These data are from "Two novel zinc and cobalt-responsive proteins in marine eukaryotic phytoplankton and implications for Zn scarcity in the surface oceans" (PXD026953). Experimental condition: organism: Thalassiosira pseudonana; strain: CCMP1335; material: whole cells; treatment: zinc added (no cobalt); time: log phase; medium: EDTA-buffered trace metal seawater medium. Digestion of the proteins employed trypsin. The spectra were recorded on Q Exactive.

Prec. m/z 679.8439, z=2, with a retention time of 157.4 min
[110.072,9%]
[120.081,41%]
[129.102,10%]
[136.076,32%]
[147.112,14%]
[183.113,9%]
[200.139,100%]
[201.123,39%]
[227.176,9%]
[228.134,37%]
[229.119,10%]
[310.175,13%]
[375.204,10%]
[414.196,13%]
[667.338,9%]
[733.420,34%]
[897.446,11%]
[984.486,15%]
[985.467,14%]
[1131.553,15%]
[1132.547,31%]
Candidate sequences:
  NLFSMVNSGVYK (99%)
Modifications: none | Formula: C61H95N15O18S | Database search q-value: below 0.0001 | From protein: Uncharacterized protein (THAPSDRAFT_4820, B8C0D9) | Position in protein: 90-101 | Precursor neutral mass: 1357.673 Da | Residues the ladder does not order: N1-L2, M5-V6, N7-V10
Labelled peaks: 147.112 (y(1)), 310.175 (y(2)), 667.338 (y(6)), 897.446 (y(8)), 984.486 (y(9)), 1131.553 (y(10)), 228.134 (b(2)), 375.204 (b(3)), 129.102 (y(1)-H2O), 200.139 (a(2)), 120.081 (F immonium), 136.076 (Y immonium)